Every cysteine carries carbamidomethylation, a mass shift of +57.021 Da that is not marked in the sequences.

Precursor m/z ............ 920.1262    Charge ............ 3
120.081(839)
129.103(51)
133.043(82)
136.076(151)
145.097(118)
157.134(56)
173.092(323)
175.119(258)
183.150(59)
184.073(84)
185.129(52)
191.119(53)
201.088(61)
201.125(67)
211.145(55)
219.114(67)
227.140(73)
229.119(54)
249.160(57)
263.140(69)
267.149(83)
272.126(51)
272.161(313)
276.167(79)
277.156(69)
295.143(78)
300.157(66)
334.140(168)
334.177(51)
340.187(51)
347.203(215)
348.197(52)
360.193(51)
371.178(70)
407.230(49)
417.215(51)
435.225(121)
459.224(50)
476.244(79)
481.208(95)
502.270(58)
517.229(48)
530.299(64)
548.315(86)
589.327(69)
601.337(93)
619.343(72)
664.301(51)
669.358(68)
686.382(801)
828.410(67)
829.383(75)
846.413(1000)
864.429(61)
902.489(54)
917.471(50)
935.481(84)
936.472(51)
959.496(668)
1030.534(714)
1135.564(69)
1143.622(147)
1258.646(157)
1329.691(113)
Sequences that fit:
#1 TAVYLASSAAAEFFADIALCPLEATR (confident)
PTMs: only the fixed ones
Chemical formula: C124H192N30O39S
Calculated monoisotopic mass: 2757.3684 Da
Mass error: -4.2 ppm
Intensity explained: 92%
Protein: Mitochondrial phosphate carrier protein (NCU05390, Q1K8S4)
Residues: 127-152
Measured neutral mass: 2757.357 Da
Order taken from the database: T1-A2, S7-A10, A11-E12
Assignments: y7 846.413; imm F 120.081; y6 686.382; y9 1030.534; y8 959.496; b2 173.092; b3 272.161; y1 175.119; y3 347.203; FAD internal 334.140; y11 1258.646; imm Y 136.076; y10 1143.622; b4 435.225; a2 145.097; y12 1329.691; FFAD internal 481.208; b6-H2O 601.337; b5 548.315; b10 935.481; FF-CO internal 267.149; imm C(cam) 133.043; y4 476.244; y2 276.167; FF internal 295.143; y7-NH3 829.383; b6 619.343; YL internal 277.156; VY internal 263.140; b12 1135.564; y5 589.327; y6-NH3 669.358; FA internal 219.114; y7-H2O 828.410; DI-CO internal 201.125; ADI internal 300.157; b5-H2O 530.299; AE internal 201.088; PL-CO internal 183.150; YL-CO internal 249.160; LA-CO internal 157.134; PL internal 211.145; DI internal 229.119; FA-CO internal 191.119; LA internal 185.129; AVY internal 334.177; PLE internal 340.187; b4-H2O 417.215; AAE internal 272.126; y4-NH3 459.224; b10-H2O 917.471; a4 407.230

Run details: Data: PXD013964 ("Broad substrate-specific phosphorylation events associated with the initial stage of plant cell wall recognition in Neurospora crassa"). Material from Neurospora crassa was analysed. The enzyme used for digestion was trypsin. Source instrument: Q Exactive.